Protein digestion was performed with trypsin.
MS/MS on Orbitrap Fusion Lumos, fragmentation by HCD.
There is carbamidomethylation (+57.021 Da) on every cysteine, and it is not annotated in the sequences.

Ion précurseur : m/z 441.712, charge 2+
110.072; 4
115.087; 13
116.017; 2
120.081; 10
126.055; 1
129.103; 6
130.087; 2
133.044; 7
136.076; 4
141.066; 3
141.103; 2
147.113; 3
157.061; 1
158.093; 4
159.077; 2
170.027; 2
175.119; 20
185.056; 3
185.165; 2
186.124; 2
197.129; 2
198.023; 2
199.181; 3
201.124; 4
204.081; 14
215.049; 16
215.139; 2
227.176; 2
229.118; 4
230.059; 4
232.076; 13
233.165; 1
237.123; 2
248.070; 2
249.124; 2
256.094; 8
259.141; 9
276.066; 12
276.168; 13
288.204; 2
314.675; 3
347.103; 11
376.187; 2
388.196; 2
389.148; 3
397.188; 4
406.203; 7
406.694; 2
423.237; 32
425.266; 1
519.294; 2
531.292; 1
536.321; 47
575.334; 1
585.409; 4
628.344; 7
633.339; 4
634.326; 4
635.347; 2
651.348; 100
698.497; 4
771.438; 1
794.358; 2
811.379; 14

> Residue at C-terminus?
Arginine, i.e. R.

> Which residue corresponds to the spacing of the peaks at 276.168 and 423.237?
The two peaks differ by 147.069; this matches phenylalanine (F), residue mass 147.068.

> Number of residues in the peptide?
Residues: 7.

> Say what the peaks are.
y1 +R: 175.119
y2 +T: 276.168
y3 +F: 423.237
y4 +L: 536.321
y5 +D: 651.348
y6 +C: 811.379
b2 +AC: 232.076
b3 +D: 347.103
y1-NH3: 158.093
y2-NH3: 259.141
y4-NH3: 519.294
y5-H2O: 633.339
y5-NH3: 634.326
y6-NH3: 794.358
y6-H2O²⁺: 397.188
a2: 204.081
internal DL-CO: 201.124
internal DL: 229.118
internal CD-CO: 248.070
internal FT: 249.124
internal CD: 276.066
internal DLF: 376.187
internal CDL: 389.148
Imm-F: 120.081
Imm-C(cam): 133.044

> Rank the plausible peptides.
- ACDLFTR (99%)

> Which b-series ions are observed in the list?
b2 and b3.